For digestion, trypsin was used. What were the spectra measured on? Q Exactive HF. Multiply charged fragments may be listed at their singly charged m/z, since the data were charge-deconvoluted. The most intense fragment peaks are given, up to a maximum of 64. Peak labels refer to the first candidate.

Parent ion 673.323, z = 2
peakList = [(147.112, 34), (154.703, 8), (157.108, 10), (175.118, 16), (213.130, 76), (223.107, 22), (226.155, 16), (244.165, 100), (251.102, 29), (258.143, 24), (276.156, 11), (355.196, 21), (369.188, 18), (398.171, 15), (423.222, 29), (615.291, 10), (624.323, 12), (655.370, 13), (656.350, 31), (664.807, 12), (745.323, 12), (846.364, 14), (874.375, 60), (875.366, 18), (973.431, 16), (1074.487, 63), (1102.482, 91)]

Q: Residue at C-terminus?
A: K = lysine.

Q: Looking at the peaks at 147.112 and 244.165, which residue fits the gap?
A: Gap 97.053: proline (P), residue mass 97.053.

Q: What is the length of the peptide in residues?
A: Number of residues: 12.

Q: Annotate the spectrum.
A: y1 at 147.112; y2 at 244.165; b3 at 369.188; b7 at 745.323; b8 at 874.375; b9 at 973.431; b10 at 1102.482; y2-H2O at 226.155; y3-H2O at 355.196; y10-H2O at 1074.487; parent-NH3++ at 664.807

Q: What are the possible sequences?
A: RPDSSAMEVEPK
Probability correct: 99%

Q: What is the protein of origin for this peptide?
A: PR domain-containing protein 11 (PRDM11, Q9NQV5), residues 77 to 88.

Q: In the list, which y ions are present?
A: y1 and y2.

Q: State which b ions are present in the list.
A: b3, b7, b8, b9 and b10.